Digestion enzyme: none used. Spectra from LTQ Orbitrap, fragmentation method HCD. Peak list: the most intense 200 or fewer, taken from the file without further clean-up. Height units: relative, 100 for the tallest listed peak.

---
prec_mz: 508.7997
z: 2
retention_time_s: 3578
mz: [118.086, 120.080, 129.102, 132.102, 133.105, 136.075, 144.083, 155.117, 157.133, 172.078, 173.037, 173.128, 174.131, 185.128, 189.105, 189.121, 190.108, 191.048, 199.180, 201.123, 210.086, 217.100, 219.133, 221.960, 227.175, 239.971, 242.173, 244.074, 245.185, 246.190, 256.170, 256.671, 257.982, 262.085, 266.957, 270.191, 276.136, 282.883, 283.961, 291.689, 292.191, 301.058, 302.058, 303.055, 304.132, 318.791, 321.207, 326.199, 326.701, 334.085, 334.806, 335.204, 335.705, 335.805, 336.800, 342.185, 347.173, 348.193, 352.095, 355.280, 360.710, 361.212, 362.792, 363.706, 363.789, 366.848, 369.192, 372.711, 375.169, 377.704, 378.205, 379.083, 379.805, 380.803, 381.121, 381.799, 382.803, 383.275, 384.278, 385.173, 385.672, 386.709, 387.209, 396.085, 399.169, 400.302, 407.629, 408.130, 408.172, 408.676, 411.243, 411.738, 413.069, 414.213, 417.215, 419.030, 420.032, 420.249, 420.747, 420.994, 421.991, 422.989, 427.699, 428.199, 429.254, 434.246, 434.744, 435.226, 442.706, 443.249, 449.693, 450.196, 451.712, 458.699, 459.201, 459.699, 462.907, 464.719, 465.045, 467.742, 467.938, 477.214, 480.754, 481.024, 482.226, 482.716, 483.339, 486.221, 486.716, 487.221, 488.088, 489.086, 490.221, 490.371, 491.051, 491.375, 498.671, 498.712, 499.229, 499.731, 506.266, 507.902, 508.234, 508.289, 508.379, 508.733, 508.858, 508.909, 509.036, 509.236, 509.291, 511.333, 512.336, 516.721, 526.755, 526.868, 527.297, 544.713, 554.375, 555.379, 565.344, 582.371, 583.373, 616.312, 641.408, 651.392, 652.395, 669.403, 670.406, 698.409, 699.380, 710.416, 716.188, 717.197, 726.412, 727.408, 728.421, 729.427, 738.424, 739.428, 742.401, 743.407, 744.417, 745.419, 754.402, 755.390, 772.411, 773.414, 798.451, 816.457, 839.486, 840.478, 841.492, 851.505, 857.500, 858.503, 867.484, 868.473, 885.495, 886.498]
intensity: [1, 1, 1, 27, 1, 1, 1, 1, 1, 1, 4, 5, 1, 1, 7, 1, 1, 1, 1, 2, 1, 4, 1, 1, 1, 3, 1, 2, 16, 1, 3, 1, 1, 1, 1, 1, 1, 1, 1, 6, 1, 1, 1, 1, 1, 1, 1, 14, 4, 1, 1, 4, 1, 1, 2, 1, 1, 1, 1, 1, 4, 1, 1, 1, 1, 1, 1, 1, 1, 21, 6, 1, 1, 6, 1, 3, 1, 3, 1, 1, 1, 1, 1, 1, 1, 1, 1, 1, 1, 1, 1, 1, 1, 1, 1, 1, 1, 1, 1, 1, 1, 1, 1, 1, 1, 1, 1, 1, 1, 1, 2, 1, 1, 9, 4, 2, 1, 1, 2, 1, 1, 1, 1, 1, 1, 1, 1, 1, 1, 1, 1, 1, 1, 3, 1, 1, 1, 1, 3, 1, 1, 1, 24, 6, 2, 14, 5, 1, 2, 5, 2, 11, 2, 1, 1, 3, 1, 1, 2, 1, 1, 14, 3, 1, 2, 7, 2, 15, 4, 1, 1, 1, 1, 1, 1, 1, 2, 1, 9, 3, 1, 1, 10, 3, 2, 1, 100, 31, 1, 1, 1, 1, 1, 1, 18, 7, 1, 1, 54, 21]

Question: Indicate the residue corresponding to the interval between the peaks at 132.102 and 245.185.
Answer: Taking the difference yields 113.083, in agreement with leucine or isoleucine (L/I), residue mass 113.084.

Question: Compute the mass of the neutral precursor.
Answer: 1015.585 Da, calculated as (m/z − 1.00728) × 2.

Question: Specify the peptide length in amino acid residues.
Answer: 9 residues in total.

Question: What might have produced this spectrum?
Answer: RLLQASCLL (confidence 99%)

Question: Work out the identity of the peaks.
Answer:
* 132.102 = y1
* 133.105 = y1 isotope
* 173.037 = internal SC-H2O
* 189.105 = internal CL-CO
* 190.108 = internal CL-CO isotope
* 191.048 = internal SC
* 217.100 = internal CL
* 227.175 = y2-H2O
* 244.074 = internal ASC-H2O
* 245.185 = y2
* 246.190 = y2 isotope
* 256.170 = b4++
* 256.671 = b4++ isotope
* 262.085 = internal ASC
* 270.191 = b2
* 291.689 = b5++
* 292.191 = b5++ isotope
* 304.132 = internal SCL
* 326.199 = b6-H2O++
* 326.701 = b6-H2O++ isotope
* 335.204 = b6++
* 335.705 = b6++ isotope
* 348.193 = y3
* 355.280 = a3
* 375.169 = internal ASCL
* 377.704 = b7-H2O++
* 378.205 = b7-H2O++ isotope
* 383.275 = b3
* 384.278 = b3 isotope
* 386.709 = b7++
* 387.209 = b7++ isotope
* 417.215 = y4-H2O
* 434.246 = b8-H2O++
* 435.226 = y4
* 443.249 = b8++
* 483.339 = a4
* 506.266 = y5
* 511.333 = b4
* 512.336 = b4 isotope
* 554.375 = a5
* 555.379 = a5 isotope
* 565.344 = b5-NH3
* 582.371 = b5
* 583.373 = b5 isotope
* 616.312 = y6-H2O
* 641.408 = a6
* 651.392 = b6-H2O
* 652.395 = b6-H2O isotope
* 669.403 = b6
* 670.406 = b6 isotope
* 744.417 = a7
* 745.419 = a7 isotope
* 754.402 = b7-H2O
* 755.390 = b7-NH3
* 772.411 = b7
* 773.414 = b7 isotope
* 857.500 = a8
* 858.503 = a8 isotope
* 867.484 = b8-H2O
* 868.473 = b8-NH3
* 885.495 = b8
* 886.498 = b8 isotope

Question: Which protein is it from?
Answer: Glutathione peroxidase 3 (GPX3, P22352), residues 3 to 11.